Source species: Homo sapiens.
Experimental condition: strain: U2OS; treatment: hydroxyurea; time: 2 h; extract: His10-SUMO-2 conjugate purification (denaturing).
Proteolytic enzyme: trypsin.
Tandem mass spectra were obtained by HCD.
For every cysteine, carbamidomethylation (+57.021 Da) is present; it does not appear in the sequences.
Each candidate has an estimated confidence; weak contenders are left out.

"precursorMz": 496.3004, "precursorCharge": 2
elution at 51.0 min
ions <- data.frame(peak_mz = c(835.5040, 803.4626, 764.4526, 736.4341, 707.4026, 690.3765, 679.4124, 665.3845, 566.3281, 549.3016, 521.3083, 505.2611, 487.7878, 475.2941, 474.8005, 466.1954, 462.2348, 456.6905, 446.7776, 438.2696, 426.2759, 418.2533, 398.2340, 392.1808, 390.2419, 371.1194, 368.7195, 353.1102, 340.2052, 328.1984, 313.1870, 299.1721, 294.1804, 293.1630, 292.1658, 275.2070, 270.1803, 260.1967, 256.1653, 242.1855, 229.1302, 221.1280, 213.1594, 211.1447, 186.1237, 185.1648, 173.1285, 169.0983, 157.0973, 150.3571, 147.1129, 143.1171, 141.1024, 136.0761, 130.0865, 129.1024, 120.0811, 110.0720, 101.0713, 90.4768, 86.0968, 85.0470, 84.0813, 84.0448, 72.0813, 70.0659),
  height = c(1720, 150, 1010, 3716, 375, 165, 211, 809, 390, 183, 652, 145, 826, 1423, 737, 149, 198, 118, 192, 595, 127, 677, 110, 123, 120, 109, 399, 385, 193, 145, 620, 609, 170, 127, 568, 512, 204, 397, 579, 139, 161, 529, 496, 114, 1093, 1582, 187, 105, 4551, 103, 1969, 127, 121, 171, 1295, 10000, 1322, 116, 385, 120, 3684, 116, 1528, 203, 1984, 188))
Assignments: 72.08 imm. V, 84.04 imm. Q-NH3, 84.08 imm. K-NH3, 86.10 imm. L/I, 101.07 imm. Q, 129.10 a1+, 130.09 y1-NH3+, 136.08 imm. Y, 147.11 y1+, 157.10 b1+, 256.17 b2+, 270.18 internal VGL, 275.21 y2+, 292.17 internal YK, 299.17 internal GLQ, 313.19 b3+, 340.21 y5++, 368.72 y6++, 418.25 y7++, 426.28 b4+, 438.27 y3+, 462.23 internal GLQY, 487.79 precursor-NH3++, 549.30 y4-NH3+, 566.33 y4+, 679.41 y5+, 736.43 y6+, 835.50 y7+
Best candidate: [+43.0058]-IVGLQYKK
How sure: 99%
Matched intensity: 73%; Bond coverage: 7 of 7; Neutral mass: 990.586 Da